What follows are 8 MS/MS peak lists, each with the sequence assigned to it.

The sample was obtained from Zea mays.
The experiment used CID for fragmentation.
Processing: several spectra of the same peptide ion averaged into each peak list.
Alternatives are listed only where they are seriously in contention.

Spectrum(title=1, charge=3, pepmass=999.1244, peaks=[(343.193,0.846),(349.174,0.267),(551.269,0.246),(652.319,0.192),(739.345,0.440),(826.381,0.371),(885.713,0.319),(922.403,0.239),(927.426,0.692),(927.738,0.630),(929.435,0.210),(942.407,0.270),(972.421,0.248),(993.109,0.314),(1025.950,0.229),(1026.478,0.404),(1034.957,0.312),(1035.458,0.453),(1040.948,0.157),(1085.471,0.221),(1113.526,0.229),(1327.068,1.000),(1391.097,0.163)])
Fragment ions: 349.174 y3 | 551.269 y5 | 652.319 y6 | 739.345 y7 | 826.381 y8 | 927.426 y9 | 1026.478 y10 | 1113.526 y11 | 972.421 y18++ | 1040.948 y19++ | 1327.068 y24++ | 1391.097 y25++ | 927.738 y25+++ | 343.193 b3 | 1034.957 b18++ | 1085.471 b19++ | 1035.458 b9-NH3 | 1025.950 b18-H2O++ | 993.109 precursor-H2O+++
Best hit: TLQPEQAFHPLEEDSC(+57.02)SVTSSTTTSSR, very likely
Order not shown by the fragments: T1-L2, P4-F8, P10-C16, S25-R27

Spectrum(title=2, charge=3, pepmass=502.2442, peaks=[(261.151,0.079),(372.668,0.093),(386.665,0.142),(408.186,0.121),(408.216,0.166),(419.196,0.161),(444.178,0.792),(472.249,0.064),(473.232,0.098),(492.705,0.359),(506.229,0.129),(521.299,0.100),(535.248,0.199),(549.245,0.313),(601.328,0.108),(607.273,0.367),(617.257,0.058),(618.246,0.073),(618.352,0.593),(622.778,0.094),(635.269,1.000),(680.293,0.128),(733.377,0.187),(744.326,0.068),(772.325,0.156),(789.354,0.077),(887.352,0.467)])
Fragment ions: 261.151 y2 | 408.216 y3 | 521.299 y4 | 618.352 y5 | 733.377 y6 | 419.196 b3 | 506.229 b4 | 635.269 b5 | 772.325 b6 | 386.665 b6++ | 887.352 b7 | 444.178 b7++ | 492.705 b8++ | 549.245 b9++ | 622.778 b10++ | 601.328 y5-NH3 | 535.248 y9-NH3++ | 617.257 b5-H2O | 618.246 b5-NH3 | 607.273 a5 | 744.326 a6 | 472.249 internal PLFN | 473.232 internal DPLF
Best hit: RFDSEHDPLFNK, near certain
Order not shown by the fragments: R1-D3, N11-K12

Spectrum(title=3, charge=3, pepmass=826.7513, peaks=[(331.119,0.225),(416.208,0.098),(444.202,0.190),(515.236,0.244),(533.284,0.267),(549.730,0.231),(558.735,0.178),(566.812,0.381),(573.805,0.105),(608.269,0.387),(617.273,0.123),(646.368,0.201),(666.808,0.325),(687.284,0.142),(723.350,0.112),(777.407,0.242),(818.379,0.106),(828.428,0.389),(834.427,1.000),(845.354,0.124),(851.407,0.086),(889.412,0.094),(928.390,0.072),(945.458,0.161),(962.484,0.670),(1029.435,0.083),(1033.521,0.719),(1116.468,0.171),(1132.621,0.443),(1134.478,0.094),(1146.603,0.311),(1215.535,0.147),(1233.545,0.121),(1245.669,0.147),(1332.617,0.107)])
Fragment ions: 533.284 y5 | 646.368 y6 | 777.407 y7 | 834.427 y8 | 962.484 y9 | 1033.521 y10 | 1146.603 y11 | 573.805 y11++ | 1245.669 y12 | 331.119 b3 | 444.202 b4 | 515.236 b5 | 687.284 b7 | 845.354 b9 | 1134.478 b12 | 1233.545 b13 | 1332.617 b14 | 945.458 y9-NH3 | 928.390 b10-H2O | 1029.435 b11-H2O | 1116.468 b12-H2O | 1215.535 b13-H2O | 416.208 a4
Best hit: TNDLAGDGTTTSVVLAQGMITEGVK, near certain
Order not shown by the fragments: T1-D3, G6-D7, G8-T9, T10-S12, T21-K25

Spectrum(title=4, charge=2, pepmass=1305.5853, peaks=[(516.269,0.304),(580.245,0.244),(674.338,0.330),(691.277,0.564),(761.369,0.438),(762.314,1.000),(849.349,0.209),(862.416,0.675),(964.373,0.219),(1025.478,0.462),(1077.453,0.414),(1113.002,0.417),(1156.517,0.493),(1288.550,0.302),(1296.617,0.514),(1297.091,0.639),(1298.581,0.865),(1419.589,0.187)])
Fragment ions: 516.269 y5 | 674.338 y7 | 761.369 y8 | 862.416 y9 | 1025.478 y10 | 1156.517 y11 | 1113.002 y21++ | 580.245 b5 | 691.277 b6-NH3 | 762.314 b7-NH3 | 849.349 b8-NH3 | 964.373 b9-NH3 | 1077.453 b10-NH3
Best hit: QPC(+57.02)PPQASDIC(+57.02)TVMYTSGTSGQPK, very likely
Order not shown by the fragments: Q1-C3, Q6-V13, G18-T19, S20-K24

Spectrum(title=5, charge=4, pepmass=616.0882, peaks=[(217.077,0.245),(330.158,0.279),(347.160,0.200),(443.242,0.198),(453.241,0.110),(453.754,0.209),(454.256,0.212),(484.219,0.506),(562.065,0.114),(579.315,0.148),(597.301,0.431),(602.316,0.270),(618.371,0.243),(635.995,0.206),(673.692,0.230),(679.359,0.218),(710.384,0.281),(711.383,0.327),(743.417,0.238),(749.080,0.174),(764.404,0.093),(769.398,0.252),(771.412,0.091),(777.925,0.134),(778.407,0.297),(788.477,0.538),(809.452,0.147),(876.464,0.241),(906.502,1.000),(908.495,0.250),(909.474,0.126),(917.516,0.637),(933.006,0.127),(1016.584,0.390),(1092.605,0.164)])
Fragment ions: 347.160 y3 | 484.219 y4 | 597.301 y5 | 710.384 y6 | 809.452 y7 | 906.502 y8 | 453.754 y8++ | 1092.605 y10 | 679.359 y12++ | 453.241 y12+++ | 602.316 y16+++ | 635.995 y17+++ | 673.692 y18+++ | 711.383 y19+++ | 749.080 y20+++ | 562.065 y20++++ | 217.077 b2 | 330.158 b3 | 443.242 b4 | 778.407 b14++ | 876.464 b16++ | 933.006 b17++ | 769.398 b14-H2O++ | 454.256 y8++ isotope
Best hit: SELLLTHNPVHQSVPVLLHGDR, near certain
Order not shown by the fragments: S1-E2, H7-V10, H11-Q12, S13-V14, G20-R22

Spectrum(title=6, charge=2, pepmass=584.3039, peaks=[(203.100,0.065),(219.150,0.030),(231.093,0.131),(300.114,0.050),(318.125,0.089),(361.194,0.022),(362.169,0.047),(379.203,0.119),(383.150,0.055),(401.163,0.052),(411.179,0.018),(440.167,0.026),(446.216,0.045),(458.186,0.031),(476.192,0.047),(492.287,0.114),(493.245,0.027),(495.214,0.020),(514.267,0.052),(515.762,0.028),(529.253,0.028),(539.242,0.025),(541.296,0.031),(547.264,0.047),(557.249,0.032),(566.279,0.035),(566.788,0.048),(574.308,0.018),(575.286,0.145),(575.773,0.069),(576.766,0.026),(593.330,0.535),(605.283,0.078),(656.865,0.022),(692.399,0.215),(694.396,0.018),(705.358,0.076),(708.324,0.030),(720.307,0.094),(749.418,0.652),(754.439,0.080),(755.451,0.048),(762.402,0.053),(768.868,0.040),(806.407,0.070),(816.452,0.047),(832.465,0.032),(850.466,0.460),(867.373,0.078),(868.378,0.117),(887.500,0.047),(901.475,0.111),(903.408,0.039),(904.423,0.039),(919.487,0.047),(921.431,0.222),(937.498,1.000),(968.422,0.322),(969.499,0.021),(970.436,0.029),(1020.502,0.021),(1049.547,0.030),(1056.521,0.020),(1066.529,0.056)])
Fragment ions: 379.203 y3 | 492.287 y4 | 593.330 y5 | 692.399 y6 | 749.418 y7 | 850.466 y8 | 937.498 y9 | 1066.529 y10 | 231.093 b2 | 318.125 b3 | 476.192 b5 | 361.194 y3-H2O | 832.465 y8-H2O | 919.487 y9-H2O | 300.114 b3-H2O | 401.163 b4-H2O | 458.186 b5-H2O | 557.249 b6-H2O | 203.100 a2 | 575.286 precursor-H2O++
Best hit: TESTGVTIGFR, near certain
Order not shown by the fragments: G9-R11

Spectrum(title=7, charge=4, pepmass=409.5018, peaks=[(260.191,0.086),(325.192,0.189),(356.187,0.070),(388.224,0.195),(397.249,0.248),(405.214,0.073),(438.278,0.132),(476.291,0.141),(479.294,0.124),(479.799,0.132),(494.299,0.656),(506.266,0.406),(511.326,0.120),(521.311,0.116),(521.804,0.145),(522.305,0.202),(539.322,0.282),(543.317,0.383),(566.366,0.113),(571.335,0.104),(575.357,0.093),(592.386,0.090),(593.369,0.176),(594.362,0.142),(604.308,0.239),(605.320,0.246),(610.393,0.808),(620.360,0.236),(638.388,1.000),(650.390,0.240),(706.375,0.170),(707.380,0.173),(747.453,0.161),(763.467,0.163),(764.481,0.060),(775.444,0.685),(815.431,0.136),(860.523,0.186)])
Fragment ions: 260.191 y2 | 397.249 y3 | 494.299 y4 | 593.369 y5 | 650.390 y6 | 763.467 y7 | 860.523 y8 | 325.192 b3 | 438.278 b4 | 539.322 b5 | 638.388 b6 | 775.444 b7 | 388.224 b7++ | 521.804 b10++ | 571.335 b11++ | 476.291 y4-H2O | 521.311 b5-H2O | 511.326 a5 | 610.393 a6 | 747.453 a7 | 405.214 internal HPIG | 594.362 y5 isotope | 764.481 y7 isotope
Best hit: RPALTVHPIGVPHLK, near certain
Order not shown by the fragments: R1-A3, L14-K15

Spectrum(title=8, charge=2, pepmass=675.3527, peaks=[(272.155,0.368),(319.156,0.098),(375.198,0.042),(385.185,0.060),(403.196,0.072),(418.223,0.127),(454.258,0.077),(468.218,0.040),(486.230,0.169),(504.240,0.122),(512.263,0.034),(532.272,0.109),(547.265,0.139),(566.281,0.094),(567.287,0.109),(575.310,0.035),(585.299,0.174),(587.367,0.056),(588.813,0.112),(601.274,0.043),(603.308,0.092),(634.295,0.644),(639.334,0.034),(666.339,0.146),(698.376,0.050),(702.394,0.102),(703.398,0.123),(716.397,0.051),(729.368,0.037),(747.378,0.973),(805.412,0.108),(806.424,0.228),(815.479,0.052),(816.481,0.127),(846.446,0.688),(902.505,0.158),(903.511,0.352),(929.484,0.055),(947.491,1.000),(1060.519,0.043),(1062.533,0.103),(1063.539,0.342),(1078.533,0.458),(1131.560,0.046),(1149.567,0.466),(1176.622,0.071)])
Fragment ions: 319.156 y3 | 418.223 y4 | 547.265 y5 | 634.295 y6 | 747.378 y7 | 846.446 y8 | 947.491 y9 | 1078.533 y10 | 1149.567 y11 | 272.155 b3 | 403.196 b4 | 504.240 b5 | 603.308 b6 | 716.397 b7 | 729.368 y7-H2O | 929.484 y9-H2O | 1060.519 y10-H2O | 1131.560 y11-H2O | 566.281 y11-H2O++ | 385.185 b4-H2O | 486.230 b5-H2O | 585.299 b6-H2O | 698.376 b7-H2O | 375.198 a4 | 575.310 a6 | 666.339 precursor-H2O++
Best hit: SLAMTVLSEVGDK, near certain
Order not shown by the fragments: S1-L2, G11-K13